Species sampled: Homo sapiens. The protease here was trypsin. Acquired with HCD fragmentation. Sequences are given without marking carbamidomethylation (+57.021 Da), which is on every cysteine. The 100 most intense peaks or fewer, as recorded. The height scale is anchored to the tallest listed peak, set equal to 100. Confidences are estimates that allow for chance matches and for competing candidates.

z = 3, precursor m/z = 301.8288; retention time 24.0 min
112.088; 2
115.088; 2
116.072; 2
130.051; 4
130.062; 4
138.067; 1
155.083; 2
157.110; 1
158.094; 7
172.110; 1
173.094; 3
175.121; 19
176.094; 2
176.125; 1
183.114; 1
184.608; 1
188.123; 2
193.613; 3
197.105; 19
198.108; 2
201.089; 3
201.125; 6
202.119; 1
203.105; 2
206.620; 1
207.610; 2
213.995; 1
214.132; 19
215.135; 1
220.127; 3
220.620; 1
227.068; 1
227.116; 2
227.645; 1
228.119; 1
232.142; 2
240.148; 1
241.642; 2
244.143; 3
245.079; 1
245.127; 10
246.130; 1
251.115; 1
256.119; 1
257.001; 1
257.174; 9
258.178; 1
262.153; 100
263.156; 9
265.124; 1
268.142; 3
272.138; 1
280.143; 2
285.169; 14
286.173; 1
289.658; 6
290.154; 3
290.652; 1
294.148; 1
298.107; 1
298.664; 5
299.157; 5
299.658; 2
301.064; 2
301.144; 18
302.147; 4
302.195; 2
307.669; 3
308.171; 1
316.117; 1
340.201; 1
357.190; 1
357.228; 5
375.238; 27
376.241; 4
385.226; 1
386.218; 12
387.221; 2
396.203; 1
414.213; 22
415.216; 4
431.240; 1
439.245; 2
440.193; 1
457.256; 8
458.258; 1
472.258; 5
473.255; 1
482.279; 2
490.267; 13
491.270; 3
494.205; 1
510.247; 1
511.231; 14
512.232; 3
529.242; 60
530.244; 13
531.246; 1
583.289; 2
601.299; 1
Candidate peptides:
1) GRAEDLSR - 99%
Elemental formula: C35H62N14O14; Monoisotopic mass: 902.4570 Da; Intensity explained: 78%; Protein match: rRNA methyltransferase 3, mitochondrial (MRM3, Q9HC36); Measured neutral mass: 902.465 Da; Order taken from the database: G1-R2
Interpreted peaks: y1 = 175.121; y2 = 262.153; y3 = 375.238; y3++ = 188.123; y4 = 490.267; b2 = 214.132; b3 = 285.169; b4 = 414.213; b4++ = 207.610; b5 = 529.242; b5++ = 265.124; y1-H2O = 157.110; y1-NH3 = 158.094; y2-H2O = 244.143; y2-NH3 = 245.127; y3-H2O = 357.228; y4-H2O = 472.258; y5-H2O = 601.299; b2-NH3 = 197.105; b3-NH3 = 268.142; b4-H2O = 396.203; b5-H2O = 511.231; b5-H2O++ = 256.119; a3 = 257.174; a4 = 386.218; int(AE-CO) = 173.094; int(LS-H2O) = 183.114; int(AE) = 201.089; int(LS) = 201.125; int(ED-H2O) = 227.068; int(ED) = 245.079; int(AED-H2O) = 298.107; int(AED) = 316.117; int(RAE) = 357.190; immonium R-NH3 = 112.088; y1 M+1 = 176.125; b2-NH3 M+1 = 198.108; b2 M+1 = 215.135; y2-NH3 M+1 = 246.130; a3 M+1 = 258.178; y2 M+1 = 263.156; b3 M+1 = 286.173; y3 M+1 = 376.241; a4 M+1 = 387.221; b4 M+1 = 415.216; y4 M+1 = 491.270; b5-H2O M+1 = 512.232; b5 M+1 = 530.244; b5 M+2 = 531.246